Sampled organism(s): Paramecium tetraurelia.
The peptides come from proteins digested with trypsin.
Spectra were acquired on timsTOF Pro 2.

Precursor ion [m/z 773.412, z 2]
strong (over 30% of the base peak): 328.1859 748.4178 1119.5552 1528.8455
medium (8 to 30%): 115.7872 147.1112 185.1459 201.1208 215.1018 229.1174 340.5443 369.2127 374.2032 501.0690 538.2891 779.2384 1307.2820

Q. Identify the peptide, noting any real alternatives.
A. VDLVEQNPIYVEK (confident, 99%)

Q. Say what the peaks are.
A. 1119.5552: y9, 748.4178: y6, 328.1859: b3, 215.1018: b2, 229.1174: DL internal, 201.1208: DL-CO internal, 374.2032: PIY internal, 538.2891: y4, 147.1112: y1

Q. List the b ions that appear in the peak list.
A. b2 and b3.

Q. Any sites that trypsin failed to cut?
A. None were missed.

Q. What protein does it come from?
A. Alpha N-terminal protein methyltransferase 1 (GSPATT00030451001, A0BMP8), residues 104 to 116.